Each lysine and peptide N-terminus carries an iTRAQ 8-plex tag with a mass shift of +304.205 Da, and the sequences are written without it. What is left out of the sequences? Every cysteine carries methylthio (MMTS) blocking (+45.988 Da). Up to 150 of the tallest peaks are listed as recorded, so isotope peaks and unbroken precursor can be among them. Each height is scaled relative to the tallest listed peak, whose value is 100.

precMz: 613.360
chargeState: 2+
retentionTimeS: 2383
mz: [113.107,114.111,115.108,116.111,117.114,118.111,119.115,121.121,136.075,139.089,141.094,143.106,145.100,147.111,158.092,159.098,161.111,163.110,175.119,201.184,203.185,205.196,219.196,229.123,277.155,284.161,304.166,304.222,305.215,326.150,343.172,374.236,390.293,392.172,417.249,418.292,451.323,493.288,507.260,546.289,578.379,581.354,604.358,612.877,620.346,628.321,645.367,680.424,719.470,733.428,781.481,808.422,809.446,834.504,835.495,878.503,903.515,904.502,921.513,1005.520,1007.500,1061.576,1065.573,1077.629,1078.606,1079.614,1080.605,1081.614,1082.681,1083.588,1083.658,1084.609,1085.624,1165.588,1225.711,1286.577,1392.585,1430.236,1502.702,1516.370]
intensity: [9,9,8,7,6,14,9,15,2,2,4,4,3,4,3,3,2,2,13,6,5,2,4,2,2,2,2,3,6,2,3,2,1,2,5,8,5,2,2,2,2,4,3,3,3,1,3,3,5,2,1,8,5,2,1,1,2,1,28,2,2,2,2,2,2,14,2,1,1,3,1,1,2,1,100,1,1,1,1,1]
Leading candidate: IYVEIER
Conf.: confident, 99%
Modifications: only the fixed ones
Calculated mass: 1224.7021 Da
Share of listed intensity explained: 60%
Cleavages seen: 6 of 6
From protein: 26S proteasome non-ATPase regulatory subunit 12 (PSMD12, O00232)
Location: 136-142
Precursor neutral mass: 1224.705 Da
Residues the ladder does not order: none
Fragment assignments: 113.107 [reporter] | 114.111 [reporter] | 115.108 [reporter] | 116.111 [reporter] | 117.114 [reporter] | 118.111 [reporter] | 119.115 [reporter] | 121.121 [reporter] | 136.075 [immonium Y] | 158.092 [y1-NH3] | 175.119 [y1] | 304.166 [y2] | 305.215 [cleaved tag] | 417.249 [y3] | 418.292 [b1] | 546.289 [y4] | 581.354 [b2] | 604.358 [parent-H2O 2+] | 628.321 [y5-NH3] | 645.367 [y5] | 680.424 [b3] | 808.422 [y6] | 1225.711 [parent]

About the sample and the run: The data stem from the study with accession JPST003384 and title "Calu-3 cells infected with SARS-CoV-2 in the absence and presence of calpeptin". Species: Homo sapiens. Sample conditions: strain: Calu-3; material: cells. enzyme=trypsin. Mass spectrometer used: TripleTOF 5600.